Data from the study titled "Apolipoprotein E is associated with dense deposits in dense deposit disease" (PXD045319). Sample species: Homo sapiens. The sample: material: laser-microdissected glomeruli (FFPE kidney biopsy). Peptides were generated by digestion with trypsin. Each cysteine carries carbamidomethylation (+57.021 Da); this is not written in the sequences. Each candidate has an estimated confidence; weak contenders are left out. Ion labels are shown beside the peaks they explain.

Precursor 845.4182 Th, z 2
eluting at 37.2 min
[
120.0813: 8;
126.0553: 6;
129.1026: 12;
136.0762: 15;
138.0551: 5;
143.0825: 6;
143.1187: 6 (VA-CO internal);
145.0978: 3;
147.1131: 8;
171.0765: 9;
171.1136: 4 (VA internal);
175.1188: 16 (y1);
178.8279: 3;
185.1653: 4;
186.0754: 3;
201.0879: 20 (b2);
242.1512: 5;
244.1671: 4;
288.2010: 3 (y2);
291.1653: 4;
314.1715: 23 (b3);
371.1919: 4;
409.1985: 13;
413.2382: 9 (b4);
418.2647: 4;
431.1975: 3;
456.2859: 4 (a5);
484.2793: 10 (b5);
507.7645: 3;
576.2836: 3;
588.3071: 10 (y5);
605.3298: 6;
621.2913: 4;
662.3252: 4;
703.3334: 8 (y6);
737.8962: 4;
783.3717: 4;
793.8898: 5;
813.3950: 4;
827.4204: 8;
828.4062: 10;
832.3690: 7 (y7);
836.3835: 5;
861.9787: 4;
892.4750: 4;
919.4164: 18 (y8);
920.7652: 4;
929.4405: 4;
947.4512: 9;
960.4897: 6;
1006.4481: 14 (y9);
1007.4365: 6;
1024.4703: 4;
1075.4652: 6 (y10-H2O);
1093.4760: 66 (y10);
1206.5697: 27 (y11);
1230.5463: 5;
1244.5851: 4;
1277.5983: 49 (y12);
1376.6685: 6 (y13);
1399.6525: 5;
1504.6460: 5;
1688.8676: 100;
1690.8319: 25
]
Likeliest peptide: AELVAISSSEDEGNLR (0.99)
Mods: none; Formula: C69H116N20O29; Theoretical neutral mass: 1688.8217 Da; Precursor error: +0.1 ppm; From protein: Microtubule-actin cross-linking factor 1, isoforms 1/2/3/4/5 (MACF1, Q9UPN3); Protein's organism: Homo sapiens; Measured neutral mass: 1688.822 Da; Order not shown by the fragments: A1-E2, E12-N14